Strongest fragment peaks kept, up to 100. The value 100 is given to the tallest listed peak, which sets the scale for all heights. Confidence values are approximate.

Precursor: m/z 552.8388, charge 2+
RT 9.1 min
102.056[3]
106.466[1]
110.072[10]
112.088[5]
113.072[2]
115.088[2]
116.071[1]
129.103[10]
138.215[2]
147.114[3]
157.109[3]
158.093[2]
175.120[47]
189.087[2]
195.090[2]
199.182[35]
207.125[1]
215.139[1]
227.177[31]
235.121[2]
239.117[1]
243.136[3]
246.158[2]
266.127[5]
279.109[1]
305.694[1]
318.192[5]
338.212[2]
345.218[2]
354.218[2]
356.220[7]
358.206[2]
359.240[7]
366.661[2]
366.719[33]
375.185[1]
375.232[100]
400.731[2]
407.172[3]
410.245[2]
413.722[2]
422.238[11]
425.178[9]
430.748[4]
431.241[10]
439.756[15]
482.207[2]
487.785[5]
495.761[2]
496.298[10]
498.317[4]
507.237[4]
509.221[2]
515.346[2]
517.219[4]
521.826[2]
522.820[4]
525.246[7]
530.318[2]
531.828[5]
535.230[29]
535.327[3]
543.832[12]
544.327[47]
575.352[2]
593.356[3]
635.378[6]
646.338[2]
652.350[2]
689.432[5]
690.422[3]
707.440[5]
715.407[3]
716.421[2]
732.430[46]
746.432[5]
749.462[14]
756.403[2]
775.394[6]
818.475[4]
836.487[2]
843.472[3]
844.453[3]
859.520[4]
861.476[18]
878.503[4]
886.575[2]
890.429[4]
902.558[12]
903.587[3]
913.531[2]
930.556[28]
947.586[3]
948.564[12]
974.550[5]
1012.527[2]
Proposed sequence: LLEPHRLAR
Match probability: 99%
Elemental formula: C49H85N17O12; Intensity explained: 73%; Bond coverage: 7 of 8; Protein's organism: Acididesulfobacillus acetoxydans; Precursor neutral mass: 1103.663 Da; Order taken from the database: P4-H5
Fragment matches:
175.12: y1
246.16: y2
359.24: y3
515.35: y4
749.46: y6
375.23: y6 2+
878.50: y7
439.76: y7 2+
496.30: y8 2+
227.18: b2
356.22: b3
746.43: b6
859.52: b7
930.56: b8
157.11: y1-H2O
158.09: y1-NH3
498.32: y4-NH3
635.38: y5-NH3
318.19: y5-NH3 2+
732.43: y6-NH3
366.72: y6-NH3 2+
861.48: y7-NH3
430.75: y7-H2O 2+
431.24: y7-NH3 2+
974.55: y8-NH3
487.79: y8-NH3 2+
338.21: b3-H2O
913.53: b8-NH3
199.18: a2
902.56: a8
543.83: p-H2O 2+
544.33: p-NH3 2+
207.13: int(PH-CO)
215.14: int(LE-CO)
235.12: int(PH)
243.14: int(LE)
102.06: E immonium
110.07: H immonium
112.09: R-NH3 immonium

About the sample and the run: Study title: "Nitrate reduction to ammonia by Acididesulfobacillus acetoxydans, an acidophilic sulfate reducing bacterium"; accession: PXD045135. Sample organism: Acididesulfobacillus acetoxydans. Conditions of this sample: strain: DSM 29876; material: cells; medium: anoxic basal medium with glycerol and yeast extract; time: mid-exponential phase; treatment: sulfate as electron acceptor (20 mM sulfate). Protease for the digest: trypsin. Data were collected with HCD fragmentation on Orbitrap Exploris 480.